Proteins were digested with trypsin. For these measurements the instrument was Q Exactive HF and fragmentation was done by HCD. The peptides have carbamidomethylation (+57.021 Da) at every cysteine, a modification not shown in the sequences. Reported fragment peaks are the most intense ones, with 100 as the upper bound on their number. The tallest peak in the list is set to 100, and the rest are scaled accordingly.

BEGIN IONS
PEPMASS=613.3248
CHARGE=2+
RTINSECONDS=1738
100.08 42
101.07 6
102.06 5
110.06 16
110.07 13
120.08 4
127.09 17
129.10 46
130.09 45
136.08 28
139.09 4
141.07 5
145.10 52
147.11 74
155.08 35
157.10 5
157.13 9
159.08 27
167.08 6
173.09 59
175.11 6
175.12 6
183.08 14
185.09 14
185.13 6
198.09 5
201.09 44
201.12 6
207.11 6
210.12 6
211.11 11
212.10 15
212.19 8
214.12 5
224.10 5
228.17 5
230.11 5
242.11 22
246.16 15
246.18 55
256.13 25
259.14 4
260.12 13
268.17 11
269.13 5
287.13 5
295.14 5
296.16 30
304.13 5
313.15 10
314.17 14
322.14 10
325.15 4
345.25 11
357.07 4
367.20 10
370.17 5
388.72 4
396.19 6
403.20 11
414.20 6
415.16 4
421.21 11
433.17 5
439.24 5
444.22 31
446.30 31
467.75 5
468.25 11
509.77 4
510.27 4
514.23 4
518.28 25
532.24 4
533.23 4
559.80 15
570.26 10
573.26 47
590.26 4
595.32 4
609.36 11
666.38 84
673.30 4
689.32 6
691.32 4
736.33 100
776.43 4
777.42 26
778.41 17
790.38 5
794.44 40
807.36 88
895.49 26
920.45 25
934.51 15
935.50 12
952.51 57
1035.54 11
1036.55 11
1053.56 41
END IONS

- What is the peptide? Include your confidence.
  ATTGTQGYTVVK
Confidence: 99%
Close rivals: none in contention

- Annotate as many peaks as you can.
  y6 (666.38), y1 (147.11), b2 (173.09), y9 (952.51), y2 (246.18), a2 (145.10), y1-H2O (129.10), y1-NH3 (130.09), y10 (1053.56), y7 (794.44), b2-H2O (155.08), y4 (446.30), immonium Y (136.08), int TG (159.08), y7-NH3 (777.42), y8 (895.49), b3-H2O (256.13), y10-H2O^2 (518.28), int TTG-H2O (242.11), y9-H2O (934.51), int TQ-H2O (212.10), int TTG (260.12), y5 (609.36), y3 (345.25), y10-H2O+i (1036.55), int GYTV (421.21), y10-H2O (1035.54), b4-H2O (313.15), b5-H2O (414.20), int TV (201.12), immonium Q (101.07), y8-H2O^2 (439.24), int GTQ (287.13), y2-H2O (228.17), int TQ (230.11), int GTQ-H2O (269.13), y9-H2O^2 (467.75), int TG-H2O (141.07), y7-H2O^2 (388.72), y7-H2O (776.43)

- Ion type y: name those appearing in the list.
  y1, y2, y3, y4, y5, y6, y7, y8, y9 and y10.

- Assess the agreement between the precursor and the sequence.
  We calculate m/z 613.3248, so the error is 0.0 ppm.